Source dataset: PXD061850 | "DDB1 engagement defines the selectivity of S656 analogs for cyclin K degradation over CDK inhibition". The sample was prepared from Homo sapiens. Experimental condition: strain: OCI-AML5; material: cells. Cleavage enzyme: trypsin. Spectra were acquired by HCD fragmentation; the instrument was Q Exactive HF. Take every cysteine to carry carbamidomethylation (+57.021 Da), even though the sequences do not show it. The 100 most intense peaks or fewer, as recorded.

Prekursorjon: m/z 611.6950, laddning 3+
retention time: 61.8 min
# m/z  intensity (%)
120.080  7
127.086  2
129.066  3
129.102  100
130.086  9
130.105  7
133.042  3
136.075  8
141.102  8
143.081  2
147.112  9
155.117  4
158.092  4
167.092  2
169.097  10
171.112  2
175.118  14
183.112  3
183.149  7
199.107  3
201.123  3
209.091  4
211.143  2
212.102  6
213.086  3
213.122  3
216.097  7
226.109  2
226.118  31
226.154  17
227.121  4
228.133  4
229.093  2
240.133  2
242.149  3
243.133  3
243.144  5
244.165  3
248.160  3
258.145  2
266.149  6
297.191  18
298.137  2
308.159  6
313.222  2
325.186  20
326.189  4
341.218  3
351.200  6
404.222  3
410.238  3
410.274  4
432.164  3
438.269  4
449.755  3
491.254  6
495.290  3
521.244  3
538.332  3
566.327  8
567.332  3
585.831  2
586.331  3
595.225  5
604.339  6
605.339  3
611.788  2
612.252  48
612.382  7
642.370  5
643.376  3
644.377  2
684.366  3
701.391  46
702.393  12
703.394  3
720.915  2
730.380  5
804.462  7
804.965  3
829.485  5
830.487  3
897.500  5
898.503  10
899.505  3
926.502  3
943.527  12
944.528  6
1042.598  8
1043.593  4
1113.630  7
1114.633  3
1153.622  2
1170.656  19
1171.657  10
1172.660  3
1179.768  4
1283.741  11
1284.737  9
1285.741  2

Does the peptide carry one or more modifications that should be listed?
The answer is no.

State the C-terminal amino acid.
Arginine, written R.

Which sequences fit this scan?
PKPAGVLGAVNKPLSATGR
Posterior probability: 0.99

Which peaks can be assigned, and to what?
158.092 y1-NH3+ | 175.118 y1+ | 226.118 int. PAG | 226.154 b2+ | 227.121 int. PAG 13C | 228.133 int. AGV | 242.149 int. LGA | 297.191 int. KPA | 325.186 int. PAGV | 326.189 int. PAGV 13C | 341.218 int. AGVL | 351.200 y7++ | 404.222 y4+ | 438.269 int. PAGVL | 491.254 y5+ | 495.290 int. PAGVLG | 585.831 y12++ | 586.331 y6-H2O+ | 604.339 y6+ | 605.339 y6+ 13C | 642.370 y13++ | 684.366 y7-NH3+ | 701.391 y7+ | 702.393 y7+ 13C | 703.394 y7+ 13C2 | 804.462 y17++ | 804.965 y17++ 13C | 829.485 y8+ | 830.487 y8+ 13C | 926.502 y9-NH3+ | 943.527 y9+ | 944.528 y9+ 13C | 1042.598 y10+ | 1043.593 y10+ 13C | 1113.630 y11+ | 1114.633 y11+ 13C | 1153.622 y12-NH3+ | 1170.656 y12+ | 1171.657 y12+ 13C | 1172.660 y12+ 13C2 | 1283.741 y13+ | 1284.737 y13+ 13C | 1285.741 y13+ 13C2

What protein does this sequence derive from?
Sister chromatid cohesion protein PDS5 homolog A (PDS5A, Q29RF7), residues 1135 to 1153.

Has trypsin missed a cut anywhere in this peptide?
Count: 0.

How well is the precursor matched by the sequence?
The error is 0.0 ppm relative to the theoretical m/z of 611.6950.